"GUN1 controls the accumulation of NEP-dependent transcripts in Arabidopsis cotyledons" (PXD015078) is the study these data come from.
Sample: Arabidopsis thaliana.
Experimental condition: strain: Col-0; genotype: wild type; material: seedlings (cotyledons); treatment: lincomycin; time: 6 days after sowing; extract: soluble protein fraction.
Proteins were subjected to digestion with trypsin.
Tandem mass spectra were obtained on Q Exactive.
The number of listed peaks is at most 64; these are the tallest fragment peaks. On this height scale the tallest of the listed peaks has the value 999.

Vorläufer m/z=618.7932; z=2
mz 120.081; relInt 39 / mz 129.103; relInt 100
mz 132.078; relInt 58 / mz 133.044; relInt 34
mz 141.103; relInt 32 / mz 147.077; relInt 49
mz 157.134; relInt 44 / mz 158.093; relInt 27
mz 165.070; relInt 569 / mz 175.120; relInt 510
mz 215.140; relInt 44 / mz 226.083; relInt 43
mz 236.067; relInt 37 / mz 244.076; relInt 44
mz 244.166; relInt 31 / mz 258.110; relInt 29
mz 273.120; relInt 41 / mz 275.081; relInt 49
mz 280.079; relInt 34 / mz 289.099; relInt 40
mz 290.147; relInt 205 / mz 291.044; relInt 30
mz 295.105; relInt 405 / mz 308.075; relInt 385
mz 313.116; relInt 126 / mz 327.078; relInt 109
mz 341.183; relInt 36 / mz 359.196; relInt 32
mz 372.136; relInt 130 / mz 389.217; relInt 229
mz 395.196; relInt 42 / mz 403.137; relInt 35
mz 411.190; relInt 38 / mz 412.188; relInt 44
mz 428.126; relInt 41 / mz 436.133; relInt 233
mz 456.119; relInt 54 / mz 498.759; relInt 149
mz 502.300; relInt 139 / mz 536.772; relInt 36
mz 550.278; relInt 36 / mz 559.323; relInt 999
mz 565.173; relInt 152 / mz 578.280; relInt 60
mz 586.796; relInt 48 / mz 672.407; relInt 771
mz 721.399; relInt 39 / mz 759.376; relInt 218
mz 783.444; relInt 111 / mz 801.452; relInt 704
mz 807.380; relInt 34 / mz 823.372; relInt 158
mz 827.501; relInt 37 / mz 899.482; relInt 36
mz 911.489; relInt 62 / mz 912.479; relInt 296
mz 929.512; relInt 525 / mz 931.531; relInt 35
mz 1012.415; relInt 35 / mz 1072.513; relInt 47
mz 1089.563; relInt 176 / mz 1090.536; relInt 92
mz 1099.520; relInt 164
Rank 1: M[Oxidation]C[Carbamidomethyl]QELGLVDR
Chance of being right: 99%
Calculated monoisotopic mass: 1235.5638 Da; Bond coverage: 8 of 9; Precursor neutral mass: 1235.572 Da
Fragment annotation: C(cam) immonium at 133.044; y(1)-NH3 at 158.093; y(1) at 175.120; b(2)-CH4SO at 244.076; internal-QE at 258.110; y(2)-NH3 at 273.120; a(2) at 280.079; internal-C[Carbamidomethyl]Q at 289.099; y(2) at 290.147; b(2) at 308.075; b(3)-CH4SO at 372.136; y(3) at 389.217; b(3) at 436.133; y(4) at 502.300; y(5) at 559.323; b(4) at 565.173; p-CH4SO++ at 586.796; y(6) at 672.407; y(7)-H2O at 783.444; y(7) at 801.452; y(8)-NH3 at 912.479; y(8) at 929.512; y(9)-NH3 at 1072.513